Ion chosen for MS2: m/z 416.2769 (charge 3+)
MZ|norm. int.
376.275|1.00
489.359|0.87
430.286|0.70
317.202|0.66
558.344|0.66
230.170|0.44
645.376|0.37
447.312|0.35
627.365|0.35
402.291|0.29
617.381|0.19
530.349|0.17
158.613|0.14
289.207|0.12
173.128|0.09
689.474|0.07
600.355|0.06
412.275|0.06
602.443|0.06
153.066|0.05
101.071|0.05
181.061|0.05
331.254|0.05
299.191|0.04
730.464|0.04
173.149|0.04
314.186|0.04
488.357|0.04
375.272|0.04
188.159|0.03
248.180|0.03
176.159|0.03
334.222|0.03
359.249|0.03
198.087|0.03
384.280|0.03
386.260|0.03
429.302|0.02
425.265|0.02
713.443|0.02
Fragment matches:
ion	m/z
imm(Q)	101.07
whole tag	230.17
a1	289.21
b1	317.20
y1-NH3	359.25
y1	376.28
a2	402.29
b2-H2O	412.28
b2	430.29
y2	489.36
a3	530.35
b3	558.34
y3	602.44
a4	617.38
b4-H2O	627.37
b4	645.38
y4	689.47
Candidate: (tmt)-SLQSLLK(tmt) (probable)
Theoretical neutral mass: 1245.8062 Da; Precursor error: +2.1 ppm; Explained intensity: 82%

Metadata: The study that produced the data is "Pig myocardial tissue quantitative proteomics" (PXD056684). The specimen is from Sus scrofa domesticus. Proteins were proteolysed with trypsin. Instrument: Orbitrap Fusion, HCD.